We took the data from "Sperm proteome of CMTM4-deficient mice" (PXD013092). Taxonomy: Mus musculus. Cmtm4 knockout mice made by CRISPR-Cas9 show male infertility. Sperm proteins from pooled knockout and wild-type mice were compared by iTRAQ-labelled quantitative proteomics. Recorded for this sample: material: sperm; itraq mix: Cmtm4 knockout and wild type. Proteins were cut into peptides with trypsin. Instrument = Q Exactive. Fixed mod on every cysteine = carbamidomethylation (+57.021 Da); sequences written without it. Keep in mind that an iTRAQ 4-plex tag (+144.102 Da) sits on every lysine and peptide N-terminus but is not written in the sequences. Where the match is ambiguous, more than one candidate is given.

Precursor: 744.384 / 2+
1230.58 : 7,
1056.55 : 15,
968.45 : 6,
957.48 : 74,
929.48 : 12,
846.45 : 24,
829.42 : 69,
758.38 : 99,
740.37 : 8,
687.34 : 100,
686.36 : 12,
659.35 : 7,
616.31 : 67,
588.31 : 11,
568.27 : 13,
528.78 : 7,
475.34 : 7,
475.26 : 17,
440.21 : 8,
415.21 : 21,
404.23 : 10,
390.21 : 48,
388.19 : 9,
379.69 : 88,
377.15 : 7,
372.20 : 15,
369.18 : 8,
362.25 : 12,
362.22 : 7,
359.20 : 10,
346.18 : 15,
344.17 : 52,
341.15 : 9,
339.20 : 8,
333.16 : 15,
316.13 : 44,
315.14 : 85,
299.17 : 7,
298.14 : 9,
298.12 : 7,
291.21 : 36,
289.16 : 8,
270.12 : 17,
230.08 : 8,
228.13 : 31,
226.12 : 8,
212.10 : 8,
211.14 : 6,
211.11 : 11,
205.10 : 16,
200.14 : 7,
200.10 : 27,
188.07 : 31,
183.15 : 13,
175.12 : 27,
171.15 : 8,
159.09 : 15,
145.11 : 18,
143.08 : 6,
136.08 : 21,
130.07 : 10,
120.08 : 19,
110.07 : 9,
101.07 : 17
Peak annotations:
y1+ 205.10
y2+ 333.16
y5+ 659.35
b2+ 289.16
b3+ 390.21
b5+ 616.31
b6+ 687.34
b7+ 758.38
b8+ 829.42
b9+ 957.48
b10+ 1056.55
y2-H2O+ 315.14
y2-NH3+ 316.13
b3-H2O+ 372.20
b7-H2O+ 740.37
a3+ 362.22
a5+ 588.31
a9+ 929.48
int AA 143.08
int AQ 200.10
int QV-CO 200.14
int QV 228.13
int PEA 298.14
int AQV 299.17
int PEAA 369.18
int PEAAA 440.21
int PEAAAQ 568.27
immonium Q 101.07
immonium W 159.09
tag ion 145.11
Top hit: GSTPEAAAQVVQW
Assignment confidence: confident
PTMs: only the fixed ones | Calculated mass: 1486.7538 Da | Intensity explained: 61% | Backbone bonds with an ion: 10 of 12 | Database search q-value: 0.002 | Protein: Elongation factor 1-gamma (Eef1g, Q9D8N0) | Location: 86-98 | Protein's organism: Mus musculus | Neutral mass: 1486.753 Da